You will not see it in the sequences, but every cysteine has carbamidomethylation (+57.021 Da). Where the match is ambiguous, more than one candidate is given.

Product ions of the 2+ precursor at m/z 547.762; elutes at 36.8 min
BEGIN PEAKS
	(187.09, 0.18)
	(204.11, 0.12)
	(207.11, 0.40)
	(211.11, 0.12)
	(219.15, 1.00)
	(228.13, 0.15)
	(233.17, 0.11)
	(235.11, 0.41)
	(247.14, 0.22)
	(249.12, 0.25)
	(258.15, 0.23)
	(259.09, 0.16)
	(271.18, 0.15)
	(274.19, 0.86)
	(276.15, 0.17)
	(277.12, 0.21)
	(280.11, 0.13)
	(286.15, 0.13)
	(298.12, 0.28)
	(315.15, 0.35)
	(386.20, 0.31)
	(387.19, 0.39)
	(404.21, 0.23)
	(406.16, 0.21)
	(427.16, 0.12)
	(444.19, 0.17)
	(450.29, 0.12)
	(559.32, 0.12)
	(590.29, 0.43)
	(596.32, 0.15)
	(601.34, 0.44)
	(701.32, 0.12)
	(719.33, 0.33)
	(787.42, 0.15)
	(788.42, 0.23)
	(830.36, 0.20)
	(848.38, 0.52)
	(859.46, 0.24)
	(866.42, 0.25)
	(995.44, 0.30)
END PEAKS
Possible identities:
  VFEEWQEK [99%]
Explained intensity: 54% | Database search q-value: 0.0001 | Observed mass: 1093.509 Da | Residues whose order the peaks leave open: E7-K8
Peak identities: 219.15 = a(2); 848.38 = y(6); 590.29 = y(4); 387.19 = y(3)-17; 315.15 = int(WQ); 719.33 = y(5); 386.20 = y(3)-18; 995.44 = y(7); 249.12 = int(FE-28); 404.21 = y(3); 258.15 = y(2)-18; 247.14 = b(2); 406.16 = int(FEE); 277.12 = int(FE); 830.36 = y(6)-18; 444.19 = int(EWQ); 276.15 = y(2); 259.09 = int(EE); 701.32 = y(5)-18

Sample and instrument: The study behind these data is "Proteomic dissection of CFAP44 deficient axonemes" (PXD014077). Taxonomy: Leishmania mexicana MHOM/GT/2001/U1103. Sample conditions: strain: MHOM/GT/2001/U1103 Cas9 T7; material: flagellar skeletons (axonemes) of promastigotes; genotype: parental (Cas9 T7); extract: detergent- and salt-insoluble flagellar skeleton fraction. The sample was digested using trypsin. Setup: Q Exactive, HCD.